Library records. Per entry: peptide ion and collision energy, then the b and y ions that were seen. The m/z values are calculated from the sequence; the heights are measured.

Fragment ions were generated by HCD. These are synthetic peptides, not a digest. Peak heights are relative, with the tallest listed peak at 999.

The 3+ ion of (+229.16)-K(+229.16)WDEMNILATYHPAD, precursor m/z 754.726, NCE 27
- 205.082/20 (y2)
- 294.218/40 (b1(2+))
- 302.135/999 (y3)
- 439.194/100 (y4)
- 444.771/260 (b3(2+))
- 509.292/50 (b4(2+))
- 574.812/40 (b5(2+))
- 587.428/50 (b1)
- 602.257/30 (y5)
- 631.834/160 (b6(2+))
- 688.376/440 (b7(2+))
- 703.305/30 (y6)
- 744.918/390 (b8(2+))
- 774.342/70 (y7)
- 780.436/400 (b9(2+))
- 830.960/519 (b10(2+))
- 887.426/50 (y8)
- 912.492/240 (b11(2+))
- 981.021/410 (b12(2+))

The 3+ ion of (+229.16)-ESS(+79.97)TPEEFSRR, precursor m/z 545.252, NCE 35
- 166.114/40 (y2(2+))
- 175.119/919 (y1)
- 209.630/60 (y3(2+))
- 283.164/689 (y4(2+))
- 331.220/130 (y2)
- 347.685/999 (y5(2+))
- 359.213/280 (b1)
- 412.206/30 (y6(2+))
- 418.252/140 (y3)
- 446.245/110 (b2)
- 460.733/849 (y7(2+))
- 511.257/400 (y8(2+))
- 565.320/140 (y4)
- 694.363/110 (y5)
- 823.406/30 (y6)
- 920.458/40 (y7)

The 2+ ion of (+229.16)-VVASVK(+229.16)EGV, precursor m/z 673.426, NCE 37
- 329.239/999 (b1)
- 428.307/599 (b2)
- 499.344/380 (b3)
- 521.855/260 (b6(2+))
- 586.376/829 (b4)
- 614.887/230 (b8(2+))
- 661.408/430 (y4)
- 685.445/260 (b5)
- 760.477/160 (y5)
- 847.509/340 (y6)
- 918.546/589 (y7)
- 1017.614/759 (y8)

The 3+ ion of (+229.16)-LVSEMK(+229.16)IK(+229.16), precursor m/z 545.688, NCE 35
- 343.254/659 (b1)
- 376.276/569 (y1)
- 423.812/110 (y3(2+))
- 442.323/320 (b2)
- 489.333/619 (y4(2+))
- 529.355/120 (b3)
- 553.854/60 (y5(2+))
- 573.852/340 (b6(2+))
- 597.370/659 (y6(2+))
- 630.393/310 (b7(2+))
- 646.904/999 (y7(2+))
- 658.397/280 (b4)
- 789.438/60 (b5)

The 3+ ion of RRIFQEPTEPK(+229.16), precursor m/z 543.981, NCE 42
- 157.108/50 (b2(2+))
- 237.168/120 (y2(2+))
- 351.214/100 (b5(2+))
- 376.276/340 (y1)
- 415.735/200 (b6(2+))
- 464.262/40 (b7(2+))
- 473.328/999 (y2)
- 514.785/50 (b8(2+))
- 573.362/90 (b4)
- 579.307/110 (b9(2+))
- 602.371/60 (y3)
- 701.421/60 (b5)
- 703.419/70 (y4)
- 800.472/90 (y5)

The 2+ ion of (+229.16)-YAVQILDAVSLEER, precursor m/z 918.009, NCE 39
- 175.119/629 (y1)
- 304.162/659 (y2)
- 393.234/869 (b1)
- 433.204/60 (y3)
- 464.271/999 (b2)
- 546.288/60 (y4)
- 563.339/569 (b3)
- 633.320/100 (y5)
- 691.398/669 (b4)
- 732.389/50 (y6)
- 803.426/829 (y7)
- 804.482/360 (b5)
- 917.566/130 (b6)
- 1031.537/170 (y9)
- 1032.593/270 (b7)
- 1103.630/100 (b8)
- 1144.621/120 (y10)
- 1202.698/50 (b9)
- 1272.679/150 (y11)
- 1289.730/20 (b10)
- 1371.748/90 (y12)
- 1442.785/100 (y13)

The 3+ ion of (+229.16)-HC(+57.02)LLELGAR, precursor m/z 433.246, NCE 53
- 175.119/470 (y1)
- 184.118/340 (b1(2+))
- 246.156/40 (y2)
- 264.134/60 (b2(2+))
- 303.178/170 (y3)
- 367.229/999 (b1)
- 416.262/120 (y4)
- 527.260/170 (b2)
- 545.304/40 (y5)
- 640.344/10 (b3)
- 658.388/10 (y6)

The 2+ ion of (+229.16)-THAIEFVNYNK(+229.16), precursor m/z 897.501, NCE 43
- 331.218/709 (b1)
- 376.276/380 (y1)
- 391.224/60 (b5(2+))
- 468.277/919 (b2)
- 490.319/280 (y2)
- 539.314/999 (b3)
- 652.398/370 (b4)
- 653.382/270 (y3)
- 767.425/220 (y4)
- 781.441/500 (b5)
- 866.493/90 (y5)
- 928.509/180 (b6)
- 1013.562/70 (y6)
- 1027.577/50 (b7)
- 1141.620/50 (b8)
- 1142.604/70 (y7)

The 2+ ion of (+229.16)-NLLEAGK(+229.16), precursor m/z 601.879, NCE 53
- 344.213/999 (b1)
- 376.276/70 (y1)
- 433.297/90 (y2)
- 457.297/310 (b2)
- 504.334/80 (y3)
- 570.381/110 (b3)
- 633.377/30 (y4)
- 699.424/50 (b4)
- 746.461/10 (y5)

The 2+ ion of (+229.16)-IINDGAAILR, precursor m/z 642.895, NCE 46
- 175.119/999 (y1)
- 272.184/20 (y5(2+))
- 288.203/130 (y2)
- 343.254/639 (b1)
- 401.287/60 (y3)
- 456.338/270 (b2)
- 472.324/60 (y4)
- 543.361/30 (y5)
- 570.381/170 (b3)
- 600.383/779 (y6)
- 685.408/290 (b4)
- 715.410/40 (y7)
- 742.430/430 (b5)
- 813.467/410 (b6)
- 829.453/60 (y8)
- 884.504/170 (b7)
- 942.537/80 (y9)